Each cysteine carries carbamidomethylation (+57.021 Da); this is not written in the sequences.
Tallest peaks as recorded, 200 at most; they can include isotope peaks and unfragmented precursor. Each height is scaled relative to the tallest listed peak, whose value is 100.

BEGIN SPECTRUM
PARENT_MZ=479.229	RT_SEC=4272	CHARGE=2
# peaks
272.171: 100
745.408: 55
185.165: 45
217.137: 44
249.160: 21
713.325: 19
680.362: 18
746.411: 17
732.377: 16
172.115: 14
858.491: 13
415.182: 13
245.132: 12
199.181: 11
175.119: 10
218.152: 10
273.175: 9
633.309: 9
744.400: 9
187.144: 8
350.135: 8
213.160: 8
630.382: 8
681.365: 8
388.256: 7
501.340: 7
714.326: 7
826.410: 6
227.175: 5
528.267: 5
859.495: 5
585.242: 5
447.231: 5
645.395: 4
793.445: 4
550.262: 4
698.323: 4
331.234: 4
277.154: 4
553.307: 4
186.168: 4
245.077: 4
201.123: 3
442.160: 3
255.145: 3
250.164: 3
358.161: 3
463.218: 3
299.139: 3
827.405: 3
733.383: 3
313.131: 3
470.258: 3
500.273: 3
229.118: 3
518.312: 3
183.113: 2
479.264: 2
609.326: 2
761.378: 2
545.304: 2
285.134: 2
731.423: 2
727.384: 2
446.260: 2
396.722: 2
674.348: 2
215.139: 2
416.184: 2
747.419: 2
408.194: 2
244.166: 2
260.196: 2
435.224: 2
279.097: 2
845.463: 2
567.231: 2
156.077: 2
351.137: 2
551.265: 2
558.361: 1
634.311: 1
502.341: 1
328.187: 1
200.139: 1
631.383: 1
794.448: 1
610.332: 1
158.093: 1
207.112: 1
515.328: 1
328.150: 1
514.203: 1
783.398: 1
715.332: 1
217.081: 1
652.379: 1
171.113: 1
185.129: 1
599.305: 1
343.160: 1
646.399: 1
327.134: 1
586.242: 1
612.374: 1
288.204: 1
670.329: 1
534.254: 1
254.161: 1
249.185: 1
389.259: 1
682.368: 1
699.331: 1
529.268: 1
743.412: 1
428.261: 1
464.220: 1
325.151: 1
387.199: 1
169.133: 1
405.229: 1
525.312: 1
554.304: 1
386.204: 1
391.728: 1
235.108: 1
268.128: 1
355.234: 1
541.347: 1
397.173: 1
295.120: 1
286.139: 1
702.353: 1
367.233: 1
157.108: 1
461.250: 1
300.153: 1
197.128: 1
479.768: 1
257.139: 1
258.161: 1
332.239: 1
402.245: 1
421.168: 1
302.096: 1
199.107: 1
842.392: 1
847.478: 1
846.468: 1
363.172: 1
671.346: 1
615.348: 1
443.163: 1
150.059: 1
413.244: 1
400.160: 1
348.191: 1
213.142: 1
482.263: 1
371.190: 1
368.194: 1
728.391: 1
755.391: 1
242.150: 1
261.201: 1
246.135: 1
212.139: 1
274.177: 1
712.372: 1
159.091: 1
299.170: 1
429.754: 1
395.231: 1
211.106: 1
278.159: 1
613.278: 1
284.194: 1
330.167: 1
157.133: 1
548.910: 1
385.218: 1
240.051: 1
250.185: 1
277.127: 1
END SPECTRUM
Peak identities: 175.119 is y1, 272.171 is y2, 387.199 is y3, 550.262 is y4, 713.325 is y5, 826.410 is y6, 245.132 is b2, 408.194 is b3, 157.108 is y1-18, 158.093 is y1-17, 254.161 is y2-18, 255.145 is y2-17, 217.137 is a2, 442.160 is YYD internal, 246.135 is b2 isotope, 273.175 is y2 isotope, 274.177 is y2 2nd isotope, 443.163 is YYD internal isotope, 551.265 is y4 isotope, 714.326 is y5 isotope, 715.332 is y5 2nd isotope
Best hit: MLYYDPR [high, 99%]
Theoretical neutral mass: 956.4426 Da
Cleavages seen: 6 of 6
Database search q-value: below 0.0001
Observed mass: 956.443 Da
Likely interfering peptide: VIDELGIAK (2+), giving 213.160 is b2, 218.152 is y2, 328.187 is b3, 331.234 is y3, 388.256 is y4, 501.340 is y5, 630.382 is y6, 745.408 is y7, 858.491 is y8

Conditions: The sample was obtained from Aquifex aeolicus. Digestion of the proteins employed trypsin. Fragmentation by HCD; spectra measured on Q Exactive.